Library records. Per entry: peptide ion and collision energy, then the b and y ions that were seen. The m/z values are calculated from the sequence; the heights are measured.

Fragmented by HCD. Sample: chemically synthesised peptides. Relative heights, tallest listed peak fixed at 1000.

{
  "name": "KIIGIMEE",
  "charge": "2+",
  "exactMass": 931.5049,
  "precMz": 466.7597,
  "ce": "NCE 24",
  "peaks": [[785.46,730,"b7"],[691.33,120,"y6"],[656.42,820,"b6"],[578.25,110,"y5"],[525.38,1000,"b5"],[412.29,40,"b4"],[408.14,650,"y3"],[393.23,50,"b7²⁺"],[355.27,340,"b3"],[277.10,310,"y2"],[242.19,100,"b2"],[148.06,680,"y1"]]
}

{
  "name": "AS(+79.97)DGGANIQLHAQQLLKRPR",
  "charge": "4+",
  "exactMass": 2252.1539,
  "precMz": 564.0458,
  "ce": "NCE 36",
  "peaks": [[1109.69,30,"y9"],[1038.65,20,"y8"],[950.55,70,"y17²⁺"],[922.04,80,"y16²⁺"],[893.53,140,"y15²⁺"],[858.01,340,"y14²⁺"],[800.99,360,"y13²⁺"],[744.45,1000,"y12²⁺"],[680.42,660,"y11²⁺"],[669.45,30,"y5"],[634.04,130,"y17³⁺"],[623.88,820,"y10²⁺"],[615.03,110,"y16³⁺"],[596.02,140,"y15³⁺"],[572.34,140,"y14³⁺"],[556.37,70,"y4"],[555.35,400,"y9²⁺"],[534.33,120,"y13³⁺"],[519.83,100,"y8²⁺"],[496.64,30,"y12³⁺"],[455.80,20,"y7²⁺"],[453.95,40,"y11³⁺"],[428.27,20,"y3"],[416.25,130,"y10³⁺"],[391.77,20,"y6²⁺"],[335.23,10,"y5²⁺"],[272.17,70,"y2"],[239.04,20,"b2"],[175.12,60,"y1"]]
}

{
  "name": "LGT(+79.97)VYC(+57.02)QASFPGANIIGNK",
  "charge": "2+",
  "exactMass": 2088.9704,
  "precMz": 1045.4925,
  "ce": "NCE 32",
  "peaks": [[1639.79,80,"y15"],[1476.73,140,"y14"],[1316.70,100,"y13"],[1188.64,240,"y12"],[1117.60,270,"y11"],[1030.57,220,"y10"],[883.50,1000,"y9"],[786.45,40,"y8"],[658.39,70,"y6"],[544.35,40,"y5"],[451.20,50,"b4"],[431.26,150,"y4"],[352.13,80,"b3"],[318.18,200,"y3"],[261.16,50,"y2"]]
}

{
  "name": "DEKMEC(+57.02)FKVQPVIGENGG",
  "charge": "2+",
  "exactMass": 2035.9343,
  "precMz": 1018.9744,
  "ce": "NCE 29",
  "peaks": [[1604.78,50,"b13"],[1491.70,140,"b12"],[1404.69,60,"y13"],[1295.58,600,"b10"],[1244.66,70,"y12"],[1167.52,310,"b9"],[1097.59,110,"y11"],[1068.45,220,"b8"],[952.95,180,"b16²⁺"],[940.35,170,"b7"],[896.94,80,"y16²⁺"],[895.93,130,"b15²⁺"],[870.43,170,"y9"],[831.40,70,"b14²⁺"],[802.89,250,"b13²⁺"],[793.29,120,"b6"],[746.35,240,"b12²⁺"],[742.37,1000,"y8"],[696.82,50,"b11²⁺"],[648.29,110,"b10²⁺"],[645.32,60,"y7"],[633.25,260,"b5"],[546.25,470,"y6"],[504.21,270,"b4"],[433.17,270,"y5"],[376.15,50,"y4"],[373.17,150,"b3"],[247.10,390,"y3"],[245.08,80,"b2"],[133.06,30,"y2"]]
}

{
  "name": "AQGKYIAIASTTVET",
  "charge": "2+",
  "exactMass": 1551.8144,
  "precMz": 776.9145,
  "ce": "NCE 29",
  "peaks": [[1353.73,50,"y13"],[1304.72,50,"b13"],[1205.65,117,"b12"],[1104.60,83,"b11"],[1003.56,217,"b10"],[916.53,650,"b9"],[845.49,1000,"b8"],[821.43,17,"y8"],[732.40,767,"b7"],[708.34,83,"y7"],[661.37,633,"b6"],[637.30,33,"y6"],[603.33,33,"b12²⁺"],[550.27,50,"y5"],[548.28,250,"b5"],[502.28,483,"b10²⁺"],[458.77,717,"b9²⁺"],[449.22,83,"y4"],[423.25,333,"b8²⁺"],[385.22,167,"b4"],[366.71,67,"b7²⁺"],[348.18,167,"y3"],[257.12,83,"b3"],[249.11,383,"y2"],[200.10,500,"b2"],[120.07,183,"y1"]]
}